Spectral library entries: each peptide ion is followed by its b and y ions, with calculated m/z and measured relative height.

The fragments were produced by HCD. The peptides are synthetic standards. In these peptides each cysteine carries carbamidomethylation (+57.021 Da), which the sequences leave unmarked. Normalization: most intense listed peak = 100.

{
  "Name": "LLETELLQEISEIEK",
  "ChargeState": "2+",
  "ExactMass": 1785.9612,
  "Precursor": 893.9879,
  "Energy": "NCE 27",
  "peak_list": [[147.1128, 12, "y1"], [227.1754, 66, "b2"], [276.1554, 20, "y2"], [356.2180, 31, "b3"], [389.2395, 20, "y3"], [457.2657, 20, "b4"], [518.2820, 18, "y4"], [586.3083, 44, "b5"], [605.3141, 60, "y5"], [665.8586, 1, "y11++"], [699.3923, 46, "b6"], [716.3825, 2, "y12++"], [718.3981, 32, "y6"], [780.9038, 4, "y13++"], [812.4764, 18, "b7"], [837.4458, 3, "y14++"], [847.4407, 52, "y7"], [940.5350, 8, "b8"], [975.4993, 93, "y8"], [1069.5775, 15, "b9"], [1088.5834, 100, "y9"], [1182.6616, 7, "b10"], [1201.6675, 64, "y10"], [1269.6936, 2, "b11"], [1330.7101, 30, "y11"], [1398.7362, 2, "b12"], [1431.7577, 44, "y12"], [1560.8003, 32, "y13"], [1673.8844, 1, "y14"]]
}

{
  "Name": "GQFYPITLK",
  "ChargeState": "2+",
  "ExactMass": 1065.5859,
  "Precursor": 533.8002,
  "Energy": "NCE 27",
  "peak_list": [[147.1128, 4, "y1"], [186.0873, 100, "b2"], [260.1969, 4, "y2"], [286.1943, 4, "y5++"], [333.1557, 24, "b3"], [361.2445, 14, "y3"], [367.7260, 2, "y6++"], [441.2602, 2, "y7++"], [474.3286, 2, "y4"], [496.2191, 1, "b4"], [571.3813, 88, "y5"], [734.4447, 45, "y6"], [881.5131, 88, "y7"]]
}

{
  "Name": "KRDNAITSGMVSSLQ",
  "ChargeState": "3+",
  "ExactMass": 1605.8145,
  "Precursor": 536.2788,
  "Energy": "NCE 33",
  "peak_list": [[147.0764, 100, "y1"], [260.1605, 14, "y2"], [400.2303, 1, "b3"], [472.2514, 7, "b9++"], [514.2732, 1, "b4"], [537.7717, 20, "b10++"], [587.3058, 11, "b11++"], [630.8219, 3, "b12++"], [674.3379, 5, "b13++"], [698.3944, 4, "b6"], [730.8799, 2, "b14++"], [799.4421, 1, "b7"], [886.4741, 1, "b8"], [943.4955, 2, "b9"], [1074.5360, 3, "b10"]]
}

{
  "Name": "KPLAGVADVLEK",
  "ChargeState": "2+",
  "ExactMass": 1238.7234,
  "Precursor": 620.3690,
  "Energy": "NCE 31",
  "peak_list": [[147.1128, 46, "y1"], [226.1550, 36, "b2"], [276.1554, 42, "y2"], [339.2391, 23, "b3"], [376.7187, 5, "b8++"], [389.2395, 26, "y3"], [410.2762, 34, "b4"], [426.2529, 5, "b9++"], [467.2976, 4, "b5"], [482.7949, 2, "b10++"], [488.3079, 47, "y4"], [507.7951, 1, "y10++"], [547.3162, 2, "b11++"], [556.3215, 95, "y11++"], [566.3661, 14, "b6"], [603.3348, 12, "y5"], [637.4032, 6, "b7"], [674.3719, 30, "y6"], [752.4301, 44, "b8"], [773.4404, 10, "y7"], [830.4618, 65, "y8"], [851.4985, 45, "b9"], [901.4989, 100, "y9"], [964.5826, 36, "b10"], [1014.5830, 63, "y10"], [1093.6252, 33, "b11"], [1111.6357, 98, "y11"]]
}

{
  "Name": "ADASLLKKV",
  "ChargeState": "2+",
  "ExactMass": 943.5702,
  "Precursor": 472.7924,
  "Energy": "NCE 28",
  "peak_list": [[118.0863, 10, "y1"], [187.0713, 61, "b2"], [246.1812, 31, "y2"], [258.1085, 25, "b3"], [300.7258, 3, "y5++"], [344.2418, 13, "y6++"], [345.1405, 13, "b4"], [374.2762, 26, "y3"], [379.7604, 100, "y7++"], [414.2529, 6, "b8++"], [437.2738, 49, "y8++"], [458.2245, 10, "b5"], [487.3603, 32, "y4"], [571.3086, 7, "b6"], [600.4443, 27, "y5"], [687.4763, 47, "y6"], [699.4036, 2, "b7"], [758.5134, 43, "y7"], [827.4985, 9, "b8"], [873.5404, 14, "y8"]]
}

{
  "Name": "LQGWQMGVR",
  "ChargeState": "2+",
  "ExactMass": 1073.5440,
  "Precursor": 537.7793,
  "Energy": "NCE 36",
  "peak_list": [[175.1190, 10, "y1"], [242.1499, 14, "b2"], [299.1714, 4, "b3"], [331.2088, 10, "y3"], [462.2493, 13, "y4"], [590.3079, 16, "y5"], [776.3872, 12, "y6"], [833.4087, 100, "y7"], [961.4672, 6, "y8"]]
}

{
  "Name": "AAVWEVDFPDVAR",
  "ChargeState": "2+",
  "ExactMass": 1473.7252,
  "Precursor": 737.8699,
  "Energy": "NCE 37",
  "peak_list": [[143.0815, 13, "b2"], [175.1190, 20, "y1"], [242.1499, 18, "b3"], [246.1561, 7, "y2"], [345.2245, 39, "y3"], [428.2292, 9, "b4"], [460.2514, 5, "y4"], [557.3042, 39, "y5"], [656.3402, 1, "b6"], [704.3726, 100, "y6"], [819.3995, 44, "y7"], [918.4680, 50, "y8"], [1047.5105, 47, "y9"], [1233.5898, 30, "y10"]]
}

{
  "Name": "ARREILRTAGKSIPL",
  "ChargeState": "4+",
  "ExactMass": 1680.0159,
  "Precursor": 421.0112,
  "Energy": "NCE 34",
  "peak_list": [[132.1019, 4, "y1"], [192.6269, 4, "b3++"], [228.1455, 2, "b2"], [229.1547, 100, "y2"], [257.1483, 5, "b4++"], [299.1910, 2, "b7+++"], [370.2323, 3, "b6++"], [375.5598, 2, "b10+++"], [384.2466, 5, "b3"], [418.2581, 29, "b11+++"], [433.2661, 2, "y12+++"], [447.2687, 18, "b12+++"], [448.2829, 2, "b7++"], [484.9634, 21, "b13+++"], [485.2998, 17, "y13+++"], [562.8360, 14, "b10++"], [626.8835, 25, "b11++"], [649.3956, 1, "y12++"], [670.3995, 5, "b12++"]]
}

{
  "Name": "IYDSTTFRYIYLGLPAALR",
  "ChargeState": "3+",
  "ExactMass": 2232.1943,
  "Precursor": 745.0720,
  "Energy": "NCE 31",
  "peak_list": [[175.1190, 13, "y1"], [264.1686, 18, "y5++"], [277.1547, 19, "b2"], [288.2030, 2, "y2"], [359.2401, 3, "y3"], [392.1816, 6, "b3"], [430.2773, 5, "y4"], [479.2137, 1, "b4"], [492.7429, 3, "b8++"], [527.3300, 70, "y5"], [574.2745, 4, "b9++"], [630.8166, 1, "b10++"], [640.4141, 9, "y6"], [697.4355, 58, "y7"], [703.4194, 2, "y12++"], [712.3483, 3, "b11++"], [776.9536, 6, "y13++"], [810.5196, 19, "y8"], [827.4774, 14, "y14++"], [878.0012, 14, "y15++"], [902.4694, 1, "b15++"], [921.5173, 34, "y16++"], [973.5829, 22, "y9"], [979.0307, 100, "y17++"], [984.4785, 7, "b8"], [1060.5624, 39, "y18++"], [1147.5419, 14, "b9"], [1249.7303, 2, "y11"], [1260.6259, 15, "b10"], [1423.6892, 9, "b11"], [1593.7948, 7, "b13"]]
}

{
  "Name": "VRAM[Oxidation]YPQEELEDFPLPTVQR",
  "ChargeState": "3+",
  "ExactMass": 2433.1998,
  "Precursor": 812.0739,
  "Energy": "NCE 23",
  "peak_list": [[300.6768, 9, "y5++"], [405.7452, 26, "y7++"], [479.2794, 9, "y8++"], [560.7582, 17, "b9++"], [600.3464, 37, "y5"], [617.3002, 14, "b10++"], [637.3126, 11, "b5"], [681.8215, 17, "b11++"], [713.4304, 9, "y6"], [739.3350, 40, "b12++"], [810.4832, 100, "y7"], [812.8692, 94, "b13++"], [862.4240, 6, "b7"], [917.9376, 6, "b15++"], [957.5516, 11, "y8"], [1072.5786, 11, "y9"], [1120.5092, 6, "b9"], [1201.6212, 6, "y10"], [1233.5933, 6, "b10"], [1477.6627, 6, "b12"], [1624.7312, 6, "b13"]]
}

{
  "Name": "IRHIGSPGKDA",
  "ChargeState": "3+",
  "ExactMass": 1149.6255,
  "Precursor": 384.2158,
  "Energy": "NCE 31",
  "peak_list": [[204.1293, 12, "b3++"], [205.0819, 12, "y2"], [244.1292, 25, "y5++"], [260.6714, 4, "b4++"], [270.1924, 23, "b2"], [287.6452, 2, "y6++"], [289.1821, 16, "b5++"], [332.6981, 12, "b6++"], [333.1768, 9, "y3"], [390.1983, 11, "y4"], [407.2514, 100, "b3"], [409.7352, 8, "b8++"], [473.7827, 2, "b9++"], [487.2511, 48, "y5"], [519.2780, 2, "y10++"], [520.3354, 6, "b4"], [531.2961, 2, "b10++"], [574.2831, 7, "y6"], [577.3569, 8, "b5"], [631.3046, 9, "y7"], [664.3889, 13, "b6"], [818.4631, 4, "b8"]]
}

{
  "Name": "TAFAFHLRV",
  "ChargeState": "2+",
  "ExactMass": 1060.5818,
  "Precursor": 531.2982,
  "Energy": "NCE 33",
  "peak_list": [[118.0863, 2, "y1"], [173.0921, 52, "b2"], [262.6688, 15, "y4++"], [274.1874, 12, "y2"], [320.1605, 30, "b3"], [336.2030, 22, "y5++"], [371.7216, 22, "y6++"], [387.2714, 25, "y3"], [391.1976, 8, "b4"], [445.2558, 49, "y7++"], [472.7587, 4, "b8++"], [480.7743, 12, "y8++"], [524.3303, 58, "y4"], [671.3987, 86, "y5"], [675.3250, 2, "b6"], [742.4359, 100, "y6"], [788.4090, 1, "b7"], [889.5043, 95, "y7"], [960.5414, 8, "y8"]]
}